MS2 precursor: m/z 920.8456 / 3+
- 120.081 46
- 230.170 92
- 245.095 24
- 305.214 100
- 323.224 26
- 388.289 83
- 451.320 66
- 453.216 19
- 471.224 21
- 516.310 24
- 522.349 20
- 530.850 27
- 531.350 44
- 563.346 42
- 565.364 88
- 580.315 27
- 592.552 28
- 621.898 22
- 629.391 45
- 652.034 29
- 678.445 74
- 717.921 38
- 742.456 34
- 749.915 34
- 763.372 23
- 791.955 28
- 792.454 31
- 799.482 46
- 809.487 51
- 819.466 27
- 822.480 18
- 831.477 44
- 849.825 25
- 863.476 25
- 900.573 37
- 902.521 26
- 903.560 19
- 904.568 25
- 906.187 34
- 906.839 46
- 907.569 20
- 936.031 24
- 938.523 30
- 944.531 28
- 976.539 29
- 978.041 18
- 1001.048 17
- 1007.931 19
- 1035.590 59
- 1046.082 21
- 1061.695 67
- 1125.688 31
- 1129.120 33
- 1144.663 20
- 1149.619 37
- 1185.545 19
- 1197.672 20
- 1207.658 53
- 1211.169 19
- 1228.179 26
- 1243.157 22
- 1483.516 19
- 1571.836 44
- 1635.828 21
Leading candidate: [TMTpro]-M[Oxidation]QLK[TMTpro]PM[Oxidation]EINPEMLNK[TMTpro], near certain
Modifications: a TMTpro tag on the N-terminus, oxidation on M1, a TMTpro tag on K4, oxidation on M6 and a TMTpro tag on K15; Molecular formula: C102[13C]21H209N23[15N]6O34S3; Calculated mass: 2759.5206 Da; Matched intensity: 42%; Bond coverage: 10 of 14; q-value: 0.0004; Source protein: Ubiquitin carboxyl-terminal hydrolase isozyme L1 (UCHL1, P09936); Position in protein: 1-15; Protein's organism: Homo sapiens
Fragment assignments: y_1 +K[TMTpro] = 451.320; y_2 +N = 565.364; y_3 +L = 678.445; y_4 +M = 809.487; y_5 +E = 938.523; y_6 +P = 1035.590; y_7 +N = 1149.619; y_11 = 1635.828; b_2 +[TMTpro]-M[Oxidation]Q = 580.315; b_4 +LK[TMTpro] = 1125.688; b_4^2+ = 563.346; b_7^2+ +PM[Oxidation]E = 749.915; b_9^2+ +IN = 863.476; b_11^2+ +PE = 976.539; y_4-NH3 = 792.454; y_11-CH4SO = 1571.836; b_2-CH4SO = 516.310; b_3-CH4SO = 629.391; b_4-CH4SO = 1061.695; internal PEML = 471.224; tag ion = 305.214

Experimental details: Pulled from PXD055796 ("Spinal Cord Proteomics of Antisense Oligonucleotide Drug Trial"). This sample is of Homo sapiens origin. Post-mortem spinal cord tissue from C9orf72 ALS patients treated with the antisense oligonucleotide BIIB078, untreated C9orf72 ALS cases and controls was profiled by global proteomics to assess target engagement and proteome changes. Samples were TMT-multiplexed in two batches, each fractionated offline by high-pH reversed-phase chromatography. Recorded for this sample: run type: fraction series; material: spinal cord tissue; extract: high-pH reversed-phase peptide fraction; fraction: 05. Enzyme: trypsin. The instrument was Orbitrap Astral, and the fragmentation method was HCD.